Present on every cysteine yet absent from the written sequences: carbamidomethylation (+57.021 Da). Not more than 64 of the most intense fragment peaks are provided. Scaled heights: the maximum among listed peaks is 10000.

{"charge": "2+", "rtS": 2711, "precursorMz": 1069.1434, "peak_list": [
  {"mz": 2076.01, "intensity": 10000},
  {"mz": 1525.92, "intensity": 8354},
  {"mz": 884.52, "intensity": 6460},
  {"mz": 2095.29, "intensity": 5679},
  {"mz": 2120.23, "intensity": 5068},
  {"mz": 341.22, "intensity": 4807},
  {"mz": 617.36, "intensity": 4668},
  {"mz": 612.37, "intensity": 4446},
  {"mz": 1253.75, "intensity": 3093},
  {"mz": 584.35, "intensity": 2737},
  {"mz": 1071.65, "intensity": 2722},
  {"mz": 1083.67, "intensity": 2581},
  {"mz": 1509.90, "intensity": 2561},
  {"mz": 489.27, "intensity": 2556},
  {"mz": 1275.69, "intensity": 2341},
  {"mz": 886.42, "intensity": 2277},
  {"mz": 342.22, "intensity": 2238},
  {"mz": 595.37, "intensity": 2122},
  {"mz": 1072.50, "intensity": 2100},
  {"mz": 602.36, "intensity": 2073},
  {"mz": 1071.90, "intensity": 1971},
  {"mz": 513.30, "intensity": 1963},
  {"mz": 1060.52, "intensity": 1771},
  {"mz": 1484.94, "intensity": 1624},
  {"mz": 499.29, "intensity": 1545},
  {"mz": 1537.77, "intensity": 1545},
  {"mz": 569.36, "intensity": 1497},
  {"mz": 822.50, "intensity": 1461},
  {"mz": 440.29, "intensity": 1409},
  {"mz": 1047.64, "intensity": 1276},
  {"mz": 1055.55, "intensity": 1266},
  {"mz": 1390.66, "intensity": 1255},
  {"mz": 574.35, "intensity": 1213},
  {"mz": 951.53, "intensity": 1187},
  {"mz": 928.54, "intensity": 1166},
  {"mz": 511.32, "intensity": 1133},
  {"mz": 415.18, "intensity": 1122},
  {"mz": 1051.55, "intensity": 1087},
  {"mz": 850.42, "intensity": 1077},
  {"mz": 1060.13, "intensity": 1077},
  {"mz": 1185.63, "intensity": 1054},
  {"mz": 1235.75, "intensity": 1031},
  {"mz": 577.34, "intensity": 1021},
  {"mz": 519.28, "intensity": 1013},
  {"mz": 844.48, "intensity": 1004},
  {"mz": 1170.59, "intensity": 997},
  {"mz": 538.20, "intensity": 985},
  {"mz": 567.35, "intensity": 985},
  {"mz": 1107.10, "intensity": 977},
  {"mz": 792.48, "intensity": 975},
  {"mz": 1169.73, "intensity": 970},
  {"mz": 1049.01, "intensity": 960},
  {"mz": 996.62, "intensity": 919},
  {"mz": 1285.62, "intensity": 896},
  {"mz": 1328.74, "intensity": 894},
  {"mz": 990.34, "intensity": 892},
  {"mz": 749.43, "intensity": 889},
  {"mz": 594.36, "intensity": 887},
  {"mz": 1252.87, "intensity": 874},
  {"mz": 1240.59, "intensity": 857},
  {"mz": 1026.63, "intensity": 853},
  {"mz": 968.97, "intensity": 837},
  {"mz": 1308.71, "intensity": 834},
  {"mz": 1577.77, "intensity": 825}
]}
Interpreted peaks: 617.36 is y5, 884.52 is y8 +PGI, 1525.92 is y13, 341.22 is b3 +LNL, 440.29 is b4 +V, 511.32 is b5 +A, 612.37 is b6 +T, 822.50 is b8 +PL, 1253.75 is b11 +FLK[+43.0058], 594.36 is b6-H2O, 1235.75 is b11-H2O, 1060.13 is precursor-H2O++
Candidate peptides:
1. LNLVATPLFLK[+43.0058]PGIPYPIK	40%
2. none of these	60%
Measured neutral mass: 2136.272 Da

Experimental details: Taxon: Homo sapiens. Enzyme used for proteolysis: trypsin. Mass spectrometer: maXis.